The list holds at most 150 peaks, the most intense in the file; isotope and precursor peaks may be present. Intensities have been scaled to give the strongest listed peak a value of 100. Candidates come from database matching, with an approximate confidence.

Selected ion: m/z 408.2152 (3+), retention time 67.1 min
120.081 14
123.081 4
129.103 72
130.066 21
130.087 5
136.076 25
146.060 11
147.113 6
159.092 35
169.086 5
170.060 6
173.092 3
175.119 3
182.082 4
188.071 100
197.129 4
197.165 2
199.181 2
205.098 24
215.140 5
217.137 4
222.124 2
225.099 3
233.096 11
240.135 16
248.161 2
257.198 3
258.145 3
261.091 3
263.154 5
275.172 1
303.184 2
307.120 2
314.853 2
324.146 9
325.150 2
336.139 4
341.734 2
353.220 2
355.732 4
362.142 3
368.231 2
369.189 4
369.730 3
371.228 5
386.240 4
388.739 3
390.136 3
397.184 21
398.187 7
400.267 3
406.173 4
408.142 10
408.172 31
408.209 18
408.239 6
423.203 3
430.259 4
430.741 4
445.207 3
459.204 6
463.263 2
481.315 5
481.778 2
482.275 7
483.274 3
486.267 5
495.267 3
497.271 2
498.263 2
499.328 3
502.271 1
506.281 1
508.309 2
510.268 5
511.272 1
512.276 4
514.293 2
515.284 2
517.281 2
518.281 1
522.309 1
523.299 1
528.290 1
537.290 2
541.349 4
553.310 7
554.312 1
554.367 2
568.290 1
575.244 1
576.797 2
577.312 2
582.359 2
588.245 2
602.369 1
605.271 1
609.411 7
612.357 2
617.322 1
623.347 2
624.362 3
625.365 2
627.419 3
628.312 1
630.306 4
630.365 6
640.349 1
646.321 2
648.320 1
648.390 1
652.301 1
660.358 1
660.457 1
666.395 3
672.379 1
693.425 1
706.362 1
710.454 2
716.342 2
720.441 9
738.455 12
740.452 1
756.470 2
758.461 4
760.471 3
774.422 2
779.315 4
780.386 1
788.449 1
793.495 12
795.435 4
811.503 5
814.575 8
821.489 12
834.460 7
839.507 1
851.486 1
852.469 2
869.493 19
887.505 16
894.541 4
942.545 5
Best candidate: MEKKEKLMW - 99%
Mods: none | Chemical formula: C55H91N13O14S2 | Calculated mass: 1221.6250 Da | Explained intensity: 16% | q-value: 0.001 | Species: Homo sapiens | Observed mass: 1221.624 Da | Order taken from the database: M1-E2
Labelled peaks: 205.098 = y1 | 336.139 = y2 | 577.312 = y4 | 706.362 = y5 | 834.460 = y6 | 481.778 = y7^2 | 261.091 = b2 | 517.281 = b4 | 646.321 = b5 | 774.422 = b6 | 887.505 = b7 | 537.290 = y8-18^2 | 628.312 = b5-18 | 869.493 = b7-18 | 233.096 = a2 | 159.092 = imm. W | 518.281 = b4 iso1

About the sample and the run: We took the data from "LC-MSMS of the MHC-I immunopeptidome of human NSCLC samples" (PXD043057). This sample is of Homo sapiens origin. Recorded for this sample: material: lung tumor tissue; clinical group: non-small cell lung carcinoma; extract: MHC class I immunoprecipitation (W6/32), eluted peptides. Sample preparation did not include digestion with a protease. Instrument: orbitrap.